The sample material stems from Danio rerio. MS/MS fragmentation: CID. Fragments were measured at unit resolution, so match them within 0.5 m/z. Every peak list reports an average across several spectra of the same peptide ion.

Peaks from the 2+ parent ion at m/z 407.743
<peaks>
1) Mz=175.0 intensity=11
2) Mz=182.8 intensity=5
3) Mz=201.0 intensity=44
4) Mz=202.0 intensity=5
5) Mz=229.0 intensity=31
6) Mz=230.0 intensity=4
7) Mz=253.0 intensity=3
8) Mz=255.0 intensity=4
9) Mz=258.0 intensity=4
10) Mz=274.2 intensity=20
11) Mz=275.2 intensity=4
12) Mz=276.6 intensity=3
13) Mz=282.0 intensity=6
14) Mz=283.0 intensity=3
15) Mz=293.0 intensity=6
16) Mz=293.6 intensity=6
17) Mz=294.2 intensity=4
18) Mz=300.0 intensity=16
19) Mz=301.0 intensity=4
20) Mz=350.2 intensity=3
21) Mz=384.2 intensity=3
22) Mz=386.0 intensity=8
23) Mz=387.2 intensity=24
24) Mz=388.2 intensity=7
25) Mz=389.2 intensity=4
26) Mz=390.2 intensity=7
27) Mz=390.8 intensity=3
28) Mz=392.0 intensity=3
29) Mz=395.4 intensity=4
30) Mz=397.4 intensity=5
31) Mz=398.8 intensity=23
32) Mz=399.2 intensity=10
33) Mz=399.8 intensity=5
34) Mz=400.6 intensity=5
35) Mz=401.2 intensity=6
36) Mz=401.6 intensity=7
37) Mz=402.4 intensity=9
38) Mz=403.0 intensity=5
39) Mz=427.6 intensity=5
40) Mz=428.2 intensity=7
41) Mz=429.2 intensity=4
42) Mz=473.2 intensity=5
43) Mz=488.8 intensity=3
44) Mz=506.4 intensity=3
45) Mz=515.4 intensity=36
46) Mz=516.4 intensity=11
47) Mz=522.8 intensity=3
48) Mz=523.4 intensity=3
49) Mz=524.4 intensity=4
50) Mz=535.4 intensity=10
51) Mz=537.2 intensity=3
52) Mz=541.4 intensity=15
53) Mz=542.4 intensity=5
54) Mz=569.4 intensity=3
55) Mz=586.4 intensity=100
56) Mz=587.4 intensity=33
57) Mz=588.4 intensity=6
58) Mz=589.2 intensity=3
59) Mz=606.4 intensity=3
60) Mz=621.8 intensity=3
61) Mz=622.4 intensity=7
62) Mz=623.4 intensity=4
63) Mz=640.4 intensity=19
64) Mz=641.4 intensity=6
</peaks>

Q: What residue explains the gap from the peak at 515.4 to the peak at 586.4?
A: Spacing 71.0 -> alanine (A), residue mass 71.0.

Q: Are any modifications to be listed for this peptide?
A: No modification to report.

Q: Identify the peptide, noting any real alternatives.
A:
1. DLAQLVR, confident, 99%

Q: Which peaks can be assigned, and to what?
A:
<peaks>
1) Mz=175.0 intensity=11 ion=y1
2) Mz=182.8 intensity=5 ion=?
3) Mz=201.0 intensity=44 ion=a2
4) Mz=202.0 intensity=5 ion=?
5) Mz=229.0 intensity=31 ion=b2
6) Mz=230.0 intensity=4 ion=?
7) Mz=253.0 intensity=3 ion=?
8) Mz=255.0 intensity=4 ion=?
9) Mz=258.0 intensity=4 ion=?
10) Mz=274.2 intensity=20 ion=y2
11) Mz=275.2 intensity=4 ion=?
12) Mz=276.6 intensity=3 ion=?
13) Mz=282.0 intensity=6 ion=?
14) Mz=283.0 intensity=3 ion=?
15) Mz=293.0 intensity=6 ion=?
16) Mz=293.6 intensity=6 ion=?
17) Mz=294.2 intensity=4 ion=?
18) Mz=300.0 intensity=16 ion=b3
19) Mz=301.0 intensity=4 ion=?
20) Mz=350.2 intensity=3 ion=?
21) Mz=384.2 intensity=3 ion=?
22) Mz=386.0 intensity=8 ion=?
23) Mz=387.2 intensity=24 ion=y3
24) Mz=388.2 intensity=7 ion=y3 13C
25) Mz=389.2 intensity=4 ion=?
26) Mz=390.2 intensity=7 ion=?
27) Mz=390.8 intensity=3 ion=?
28) Mz=392.0 intensity=3 ion=?
29) Mz=395.4 intensity=4 ion=?
30) Mz=397.4 intensity=5 ion=?
31) Mz=398.8 intensity=23 ion=p-H2O²⁺
32) Mz=399.2 intensity=10 ion=?
33) Mz=399.8 intensity=5 ion=?
34) Mz=400.6 intensity=5 ion=?
35) Mz=401.2 intensity=6 ion=?
36) Mz=401.6 intensity=7 ion=?
37) Mz=402.4 intensity=9 ion=?
38) Mz=403.0 intensity=5 ion=?
39) Mz=427.6 intensity=5 ion=?
40) Mz=428.2 intensity=7 ion=b4
41) Mz=429.2 intensity=4 ion=?
42) Mz=473.2 intensity=5 ion=?
43) Mz=488.8 intensity=3 ion=?
44) Mz=506.4 intensity=3 ion=?
45) Mz=515.4 intensity=36 ion=y4
46) Mz=516.4 intensity=11 ion=y4 13C
47) Mz=522.8 intensity=3 ion=?
48) Mz=523.4 intensity=3 ion=?
49) Mz=524.4 intensity=4 ion=?
50) Mz=535.4 intensity=10 ion=?
51) Mz=537.2 intensity=3 ion=?
52) Mz=541.4 intensity=15 ion=b5
53) Mz=542.4 intensity=5 ion=b5 13C
54) Mz=569.4 intensity=3 ion=?
55) Mz=586.4 intensity=100 ion=y5
56) Mz=587.4 intensity=33 ion=y5 13C
57) Mz=588.4 intensity=6 ion=?
58) Mz=589.2 intensity=3 ion=?
59) Mz=606.4 intensity=3 ion=?
60) Mz=621.8 intensity=3 ion=?
61) Mz=622.4 intensity=7 ion=b6-H2O
62) Mz=623.4 intensity=4 ion=?
63) Mz=640.4 intensity=19 ion=b6
64) Mz=641.4 intensity=6 ion=b6 13C
</peaks>

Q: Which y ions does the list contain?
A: y1, y2, y3, y4 and y5.